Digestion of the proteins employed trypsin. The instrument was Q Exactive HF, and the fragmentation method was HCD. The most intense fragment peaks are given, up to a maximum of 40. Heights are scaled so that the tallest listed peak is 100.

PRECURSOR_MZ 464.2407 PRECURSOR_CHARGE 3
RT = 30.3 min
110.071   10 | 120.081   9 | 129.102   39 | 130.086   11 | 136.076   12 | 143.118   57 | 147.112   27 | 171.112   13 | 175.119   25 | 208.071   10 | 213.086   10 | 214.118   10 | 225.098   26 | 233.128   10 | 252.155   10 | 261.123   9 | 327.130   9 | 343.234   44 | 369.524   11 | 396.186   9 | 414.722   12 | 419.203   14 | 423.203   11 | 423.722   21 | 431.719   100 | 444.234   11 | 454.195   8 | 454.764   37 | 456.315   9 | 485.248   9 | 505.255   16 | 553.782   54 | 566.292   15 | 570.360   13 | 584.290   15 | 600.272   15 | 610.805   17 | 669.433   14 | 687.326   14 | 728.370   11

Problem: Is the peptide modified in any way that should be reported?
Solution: Nope.

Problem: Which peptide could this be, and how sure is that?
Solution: GLNPYVEDTARR
Match probability: 99%

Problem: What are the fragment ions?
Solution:
136.076  imm Y
143.118  a2
171.112  b2
175.119  y1
252.155  y4 2+
369.524  y9 3+
414.722  y7-H2O 2+
423.722  y7 2+
505.255  y8 2+
553.782  y9 2+
610.805  y10 2+